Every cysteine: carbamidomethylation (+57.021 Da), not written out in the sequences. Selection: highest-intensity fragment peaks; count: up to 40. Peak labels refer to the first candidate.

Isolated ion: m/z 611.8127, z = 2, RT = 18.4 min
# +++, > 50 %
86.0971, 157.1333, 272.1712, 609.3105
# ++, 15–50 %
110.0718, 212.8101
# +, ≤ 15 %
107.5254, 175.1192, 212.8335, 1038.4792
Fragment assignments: 175.1192 [y1 +R], 272.1712 [y2 +P], 609.3105 [y5 +HAE], 1038.4792 [y9], 157.1333 [a2], 86.0971 [imm. L/I], 110.0718 [imm. H]
Candidate sequences:
* AIDNTVHAEPR: 90%
Modifications: none | Elemental formula: C51H83N17O18 | Monoisotopic mass: 1221.6102 Da | Bonds covered: 4 of 10 | Residues the ladder does not order: A1-I2, D3-V6, H7-E9

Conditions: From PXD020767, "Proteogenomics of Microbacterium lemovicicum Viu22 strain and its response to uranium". Sample source (organism): Microbacterium sp. LEw-1055. Recorded for this sample: strain: Viu22. Protein digestion was performed with trypsin. The instrument in this experiment was Q Exactive HF.